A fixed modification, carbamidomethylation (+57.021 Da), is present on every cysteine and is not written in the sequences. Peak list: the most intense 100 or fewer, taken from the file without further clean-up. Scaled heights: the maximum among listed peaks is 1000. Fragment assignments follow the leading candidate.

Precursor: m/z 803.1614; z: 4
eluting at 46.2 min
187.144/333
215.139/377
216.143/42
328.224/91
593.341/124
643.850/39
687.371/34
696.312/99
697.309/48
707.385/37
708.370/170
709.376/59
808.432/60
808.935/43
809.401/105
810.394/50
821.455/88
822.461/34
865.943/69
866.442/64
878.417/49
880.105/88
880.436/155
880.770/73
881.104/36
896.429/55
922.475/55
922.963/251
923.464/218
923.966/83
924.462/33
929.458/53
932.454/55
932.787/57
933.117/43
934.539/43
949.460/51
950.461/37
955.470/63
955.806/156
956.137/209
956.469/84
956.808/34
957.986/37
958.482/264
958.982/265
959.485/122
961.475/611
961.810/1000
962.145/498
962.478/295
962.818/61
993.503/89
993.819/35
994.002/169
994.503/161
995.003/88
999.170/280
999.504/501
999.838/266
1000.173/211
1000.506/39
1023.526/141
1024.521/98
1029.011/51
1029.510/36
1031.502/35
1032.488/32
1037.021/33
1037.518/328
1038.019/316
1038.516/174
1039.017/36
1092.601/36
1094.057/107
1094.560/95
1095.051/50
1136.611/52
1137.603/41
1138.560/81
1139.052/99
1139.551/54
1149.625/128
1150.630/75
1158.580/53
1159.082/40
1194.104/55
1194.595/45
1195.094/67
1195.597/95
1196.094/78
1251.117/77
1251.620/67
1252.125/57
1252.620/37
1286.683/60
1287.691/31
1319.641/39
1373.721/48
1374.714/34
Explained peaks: 593.341 y5, 708.370 y6 +N[Deamidated], 821.455 y7 +L, 934.539 y8 +L, 1092.601 y10 +SA, 1149.625 y11 +G, 1286.683 y12 +H, 643.850 y12(2+), 1373.721 y13 +S, 687.371 y13(2+), 808.432 y15(2+) +EL, 865.943 y16(2+) +D, 922.963 y17(2+) +N, 958.482 y18(2+) +A, 994.002 y19(2+) +A, 1037.518 y20(2+) +S, 1094.057 y21(2+) +L, 1158.580 y22(2+) +E, 1194.104 y23(2+) +A, 1251.117 y24(2+) +N, 1319.641 y25(2+) +H, 880.105 y25(3+), 961.475 y27(3+) +PF, 999.170 y28(3+) +I, 215.139 b2 +TL, 328.224 b3 +I, 1023.526 b9, 1136.611 b10 +L, 1138.560 b22(2+), 1029.011 y20-NH3(2+), 187.144 a2, 696.312 internal PFHNAE, 216.143 b2+i, 697.309 internal PFHNAE+i, 709.376 y6+i, 808.935 y15(2+)+i, 822.461 y7+i, 866.442 y16(2+)+i, 880.436 y25(3+)+i, 880.770 y25(3+)+2i, 881.104 y25(3+)+3i, 923.464 y17(2+)+i, 923.966 y17(2+)+2i, 924.462 y17(2+)+3i, 958.982 y18(2+)+i, 959.485 y18(2+)+2i, 961.810 y27(3+)+i, 962.145 y27(3+)+2i, 962.478 y27(3+)+3i, 994.503 y19(2+)+i, 995.003 y19(2+)+2i, 999.504 y28(3+)+i, 999.838 y28(3+)+2i, 1000.173 y28(3+)+3i, 1024.521 b9+i, 1029.510 y20-NH3(2+)+i, 1038.019 y20(2+)+i, 1038.516 y20(2+)+2i, 1039.017 y20(2+)+3i, 1094.560 y21(2+)+i, 1139.052 b22(2+)+i, 1139.551 b22(2+)+2i, 1150.630 y11+i, 1159.082 y22(2+)+i, 1251.620 y24(2+)+i, 1252.125 y24(2+)+2i, 1252.620 y24(2+)+3i, 1287.691 y12+i, 1374.714 y13+i
Candidate peptides:
- TLIPFHNAELSAANDELSHGSALLN[Deamidated]SFLAR, 99%
Mods: deamidation on N25
Monoisotopic mass: 3208.6153 Da
Bonds covered: 21 of 29
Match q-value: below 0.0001
Source protein: Foldase protein PrsA (prsA, A0A0D8FUV8)
Residues: 264-293
Neutral mass: 3208.616 Da
Stretches of unproven order: T1-L2, P4-F5, E16-L17, S21-A22, S26-R30

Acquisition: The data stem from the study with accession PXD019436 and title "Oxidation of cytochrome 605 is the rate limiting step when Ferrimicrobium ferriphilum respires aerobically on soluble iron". Sample: Ferrimicrobium acidiphilum DSM 19497. Sample details: strain: DSM 19497; material: cells. The protein sample was treated with trypsin for digestion. Acquisition details: instrument Orbitrap Fusion, fragmentation HCD.